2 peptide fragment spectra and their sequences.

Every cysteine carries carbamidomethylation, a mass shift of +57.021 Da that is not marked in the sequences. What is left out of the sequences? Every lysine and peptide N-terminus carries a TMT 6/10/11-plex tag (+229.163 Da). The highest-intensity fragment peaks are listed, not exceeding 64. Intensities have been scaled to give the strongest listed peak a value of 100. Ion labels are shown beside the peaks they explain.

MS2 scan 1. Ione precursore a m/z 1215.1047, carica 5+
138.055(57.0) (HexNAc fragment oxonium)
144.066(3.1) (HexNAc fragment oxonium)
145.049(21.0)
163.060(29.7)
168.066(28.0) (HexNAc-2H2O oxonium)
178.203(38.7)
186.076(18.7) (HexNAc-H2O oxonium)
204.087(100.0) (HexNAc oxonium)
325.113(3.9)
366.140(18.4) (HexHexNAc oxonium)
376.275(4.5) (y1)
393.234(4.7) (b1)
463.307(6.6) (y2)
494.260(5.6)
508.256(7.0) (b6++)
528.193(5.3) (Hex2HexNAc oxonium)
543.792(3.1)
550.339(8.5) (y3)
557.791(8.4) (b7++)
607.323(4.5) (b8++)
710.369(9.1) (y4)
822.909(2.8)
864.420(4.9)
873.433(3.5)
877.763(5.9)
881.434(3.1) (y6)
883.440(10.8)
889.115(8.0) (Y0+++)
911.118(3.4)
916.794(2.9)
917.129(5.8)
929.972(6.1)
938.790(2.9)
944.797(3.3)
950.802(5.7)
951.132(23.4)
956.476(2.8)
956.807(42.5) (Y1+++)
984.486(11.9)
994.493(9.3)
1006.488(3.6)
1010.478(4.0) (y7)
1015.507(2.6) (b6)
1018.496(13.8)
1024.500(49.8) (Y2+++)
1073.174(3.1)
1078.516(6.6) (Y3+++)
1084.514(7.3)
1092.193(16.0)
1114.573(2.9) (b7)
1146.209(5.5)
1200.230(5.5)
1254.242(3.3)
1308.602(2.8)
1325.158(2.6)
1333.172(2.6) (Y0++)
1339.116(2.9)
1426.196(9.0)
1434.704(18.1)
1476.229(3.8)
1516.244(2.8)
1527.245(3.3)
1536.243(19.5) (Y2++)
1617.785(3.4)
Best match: YPHNHHVVNNTLEGNCSSK with an N-glycan of about 3406 Da, composition not settled
Match confidence: 90%
Not ruled out: none in contention

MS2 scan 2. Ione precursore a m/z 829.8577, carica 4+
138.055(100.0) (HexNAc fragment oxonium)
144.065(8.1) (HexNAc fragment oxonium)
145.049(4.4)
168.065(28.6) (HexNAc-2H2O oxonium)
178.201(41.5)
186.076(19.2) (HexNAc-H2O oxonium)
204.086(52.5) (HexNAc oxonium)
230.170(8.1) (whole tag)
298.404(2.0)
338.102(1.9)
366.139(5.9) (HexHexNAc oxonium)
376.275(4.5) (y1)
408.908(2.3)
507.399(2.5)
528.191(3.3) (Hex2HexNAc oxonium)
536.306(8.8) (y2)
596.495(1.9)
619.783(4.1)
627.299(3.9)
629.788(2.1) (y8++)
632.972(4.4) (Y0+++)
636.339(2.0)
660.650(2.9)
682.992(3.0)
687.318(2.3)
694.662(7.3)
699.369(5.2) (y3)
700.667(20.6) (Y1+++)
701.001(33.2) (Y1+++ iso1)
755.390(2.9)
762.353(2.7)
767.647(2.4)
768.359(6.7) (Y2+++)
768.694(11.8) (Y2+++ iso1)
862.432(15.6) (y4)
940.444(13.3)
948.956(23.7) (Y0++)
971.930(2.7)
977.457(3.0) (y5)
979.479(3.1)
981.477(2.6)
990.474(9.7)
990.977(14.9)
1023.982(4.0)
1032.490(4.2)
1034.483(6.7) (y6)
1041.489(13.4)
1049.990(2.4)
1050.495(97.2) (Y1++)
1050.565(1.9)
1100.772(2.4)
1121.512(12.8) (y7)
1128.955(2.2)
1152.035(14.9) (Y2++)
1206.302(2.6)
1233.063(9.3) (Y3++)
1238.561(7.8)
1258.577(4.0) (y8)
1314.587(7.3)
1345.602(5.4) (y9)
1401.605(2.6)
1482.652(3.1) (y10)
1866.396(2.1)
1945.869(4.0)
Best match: AN[Glycan:HexNAc3Hex5]HSHSGDYYCK
Match confidence: 90%
Not ruled out: none in contention
Precursor error: +0.1 ppm

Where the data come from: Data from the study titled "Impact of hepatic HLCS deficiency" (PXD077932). The sample analysed here came from Mus musculus. Recorded for this sample: run type: fraction series; material: liver; genotype: Hlcs floxed; time: 24 h fasted; tmt mix: eGFP-injected control and iCre-injected Hlcs liver knockout; fraction: 17. The peptides come from proteins digested with trypsin. The instrument was Orbitrap Fusion Lumos, and the fragmentation method was HCD.